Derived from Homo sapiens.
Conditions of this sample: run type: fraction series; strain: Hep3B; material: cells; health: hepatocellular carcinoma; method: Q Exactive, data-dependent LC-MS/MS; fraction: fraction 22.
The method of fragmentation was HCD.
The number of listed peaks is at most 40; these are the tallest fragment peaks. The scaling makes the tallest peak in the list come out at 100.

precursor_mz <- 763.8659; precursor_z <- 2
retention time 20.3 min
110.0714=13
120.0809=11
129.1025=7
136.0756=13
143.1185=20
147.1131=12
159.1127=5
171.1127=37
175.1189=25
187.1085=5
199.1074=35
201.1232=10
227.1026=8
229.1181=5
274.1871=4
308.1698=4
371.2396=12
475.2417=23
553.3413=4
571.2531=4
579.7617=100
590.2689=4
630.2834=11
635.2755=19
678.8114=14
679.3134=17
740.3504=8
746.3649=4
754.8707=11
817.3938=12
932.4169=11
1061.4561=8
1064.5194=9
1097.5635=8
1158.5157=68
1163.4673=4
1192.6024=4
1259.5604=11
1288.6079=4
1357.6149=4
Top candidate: GLPTPEDNLDHYR
Assignment confidence: firm, 99%
Modifications: none
Calculated monoisotopic mass: 1525.7161 Da
Precursor mass error: +0.7 ppm
Source protein: Dipeptidyl peptidase 4 (DPP4, P27487)
Location: 672-684
Observed mass: 1525.717 Da
Residues the ladder does not order: G1-L2, N8-L9, H11-Y12
Identified fragments: 175.12 (y1), 475.24 (y3), 590.27 (y4), 817.39 (y6), 932.42 (y7), 1061.46 (y8), 1158.52 (y9), 579.76 (y9 2+), 1259.56 (y10), 630.28 (y10 2+), 678.81 (y11 2+), 171.11 (b2), 571.25 (y9-NH3 2+), 143.12 (a2), 199.11 (internal PT), 201.12 (internal LD-CO), 227.10 (internal PE), 229.12 (internal LD), 110.07 (immonium H), 136.08 (immonium Y), 679.31 (y11 2+ isotope)